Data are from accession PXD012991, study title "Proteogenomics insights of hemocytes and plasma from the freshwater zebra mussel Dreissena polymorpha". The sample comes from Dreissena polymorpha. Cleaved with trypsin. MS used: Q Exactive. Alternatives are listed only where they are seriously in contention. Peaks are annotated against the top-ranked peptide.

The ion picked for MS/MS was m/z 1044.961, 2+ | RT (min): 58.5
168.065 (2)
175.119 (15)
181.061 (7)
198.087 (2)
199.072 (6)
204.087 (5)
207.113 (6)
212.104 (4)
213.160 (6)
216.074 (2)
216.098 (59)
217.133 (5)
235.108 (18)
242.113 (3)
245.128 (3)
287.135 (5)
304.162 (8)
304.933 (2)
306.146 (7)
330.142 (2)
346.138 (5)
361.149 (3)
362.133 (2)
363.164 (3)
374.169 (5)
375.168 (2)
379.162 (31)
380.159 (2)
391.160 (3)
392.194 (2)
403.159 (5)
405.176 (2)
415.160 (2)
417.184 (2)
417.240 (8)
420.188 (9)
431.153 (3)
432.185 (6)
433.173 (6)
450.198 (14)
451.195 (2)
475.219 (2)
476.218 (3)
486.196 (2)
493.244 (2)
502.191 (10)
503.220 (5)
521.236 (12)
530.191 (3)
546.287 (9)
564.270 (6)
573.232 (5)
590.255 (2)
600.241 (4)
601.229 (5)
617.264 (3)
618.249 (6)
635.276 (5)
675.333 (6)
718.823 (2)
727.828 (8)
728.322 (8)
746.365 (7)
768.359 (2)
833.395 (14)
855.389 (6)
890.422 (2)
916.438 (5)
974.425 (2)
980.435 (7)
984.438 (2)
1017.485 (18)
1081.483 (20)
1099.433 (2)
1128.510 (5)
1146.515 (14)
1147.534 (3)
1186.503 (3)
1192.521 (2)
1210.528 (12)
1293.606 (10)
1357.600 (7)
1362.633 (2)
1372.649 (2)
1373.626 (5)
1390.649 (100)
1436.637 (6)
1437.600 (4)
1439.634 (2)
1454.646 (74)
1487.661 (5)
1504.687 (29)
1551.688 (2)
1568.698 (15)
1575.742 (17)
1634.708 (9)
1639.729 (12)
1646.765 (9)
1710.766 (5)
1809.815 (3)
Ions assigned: y(1) +R 175.12 | y(2) +E 304.16 | y(4) +EI 546.29 | y(5) +E 675.33 | y(6) +A 746.37 | y(7) +S 833.40 | y(8) +M(+15.99) 980.44 | y(9) +T 1081.48 | y(10) +E 1210.53 | y(11) +F 1357.60 | y(12) +P 1454.65 | y(12)(2+) 727.83 | y(13) +N 1568.70 | y(14) +A 1639.73 | y(15) +A 1710.77 | b(2) +SQ 216.10 | b(3) +Y 379.16 | b(4) +A 450.20 | b(5) +A 521.24 | b(6) +N 635.28 | y(2)-NH3 287.14 | y(8)-CH4SO 916.44 | y(9)-CH4SO 1017.49 | y(10)-H2O 1192.52 | y(12)-CH4SO 1390.65 | y(12)-H2O 1436.64 | y(12)-H2O(2+) 718.82 | y(13)-CH4SO 1504.69 | y(15)-CH4SO 1646.77 | b(2)-H2O 198.09 | b(2)-NH3 199.07 | b(3)-H2O 361.15 | b(3)-NH3 362.13 | b(4)-H2O 432.19 | b(4)-NH3 433.17 | b(5)-H2O 503.22 | b(6)-H2O 617.26 | b(6)-NH3 618.25 | a(5) 493.24 | internal YA-CO 207.11 | internal NP 212.10 | internal PF-CO 217.13 | internal YA 235.11 | internal PF 245.13 | internal YAA 306.15 | internal QYA 363.16 | internal PFE 374.17 | internal YAAN 420.19 | internal PFET 475.22
Putative IDs:
  SQYAANPFETM(+15.99)SAEEIER [almost certain, 99%]
PTMs: oxidation on M11 | Theoretical neutral mass: 2087.9106 Da | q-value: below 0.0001 | From protein: Class II aldolase/adducin N-terminal domain-containing protein (DPMN_165753, A0A9D4ITJ5) | Residues: 420-437 | Precursor neutral mass: 2087.907 Da | Order not shown by the fragments: S1-Q2, E15-I16